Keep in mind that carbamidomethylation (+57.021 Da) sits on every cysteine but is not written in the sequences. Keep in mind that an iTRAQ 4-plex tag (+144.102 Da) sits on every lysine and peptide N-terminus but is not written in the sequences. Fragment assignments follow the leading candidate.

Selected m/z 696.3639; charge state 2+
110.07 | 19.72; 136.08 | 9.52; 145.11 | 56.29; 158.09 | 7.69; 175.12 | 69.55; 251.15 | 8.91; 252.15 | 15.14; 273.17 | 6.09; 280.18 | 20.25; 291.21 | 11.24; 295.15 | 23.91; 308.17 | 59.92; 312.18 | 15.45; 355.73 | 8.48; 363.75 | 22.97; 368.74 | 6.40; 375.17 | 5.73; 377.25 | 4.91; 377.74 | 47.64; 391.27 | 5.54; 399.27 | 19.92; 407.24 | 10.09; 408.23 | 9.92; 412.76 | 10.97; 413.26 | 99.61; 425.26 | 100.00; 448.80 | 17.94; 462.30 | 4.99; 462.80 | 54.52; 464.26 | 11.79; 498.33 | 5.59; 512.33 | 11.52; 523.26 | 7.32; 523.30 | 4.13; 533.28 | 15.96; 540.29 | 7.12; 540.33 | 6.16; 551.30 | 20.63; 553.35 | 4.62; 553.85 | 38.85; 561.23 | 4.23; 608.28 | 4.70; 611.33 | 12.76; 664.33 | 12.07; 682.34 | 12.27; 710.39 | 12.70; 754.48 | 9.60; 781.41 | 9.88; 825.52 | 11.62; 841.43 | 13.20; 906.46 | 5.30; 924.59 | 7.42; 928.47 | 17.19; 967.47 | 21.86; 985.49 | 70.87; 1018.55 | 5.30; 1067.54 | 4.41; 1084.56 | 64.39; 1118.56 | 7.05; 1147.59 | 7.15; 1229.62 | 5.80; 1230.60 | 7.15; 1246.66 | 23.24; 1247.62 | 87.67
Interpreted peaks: {"175.12": "y_1 +R", "312.18": "y_2 +H", "425.26": "y_3 +I", "540.29": "y_4 +D", "611.33": "y_5 +A", "710.39": "y_6 +V", "841.43": "y_7 +M", "928.47": "y_8 +S", "985.49": "y_9 +G", "1084.56": "y_10 +V", "308.17": "b_1 +Y", "407.24": "b_2 +V", "464.26": "b_3 +G", "551.30": "b_4 +S", "682.34": "b_5 +M", "781.41": "b_6 +V", "967.47": "b_8 +AD", "158.09": "y_1-NH3", "295.15": "y_2-NH3", "408.23": "y_3-NH3", "523.26": "y_4-NH3", "1067.54": "y_10-NH3", "533.28": "b_4-H2O", "664.33": "b_5-H2O", "280.18": "a_1", "523.30": "a_4", "251.15": "int IH", "375.17": "int VGSM", "110.07": "Imm-H", "136.08": "Imm-Y", "145.11": "whole tag"}
Peptide call: YVGSMVADIHR
Probability: 99%
Mods: only the fixed ones; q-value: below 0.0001; Protein: Fructose-1,6-bisphosphatase 1 (Fbp1, Q9QXD6); Organism: Mus musculus

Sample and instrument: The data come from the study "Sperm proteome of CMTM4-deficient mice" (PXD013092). The sample was sourced from Mus musculus. The sample: material: sperm; itraq mix: Cmtm4 knockout and wild type. Digestion was done with trypsin. The mass spectrometer was Q Exactive.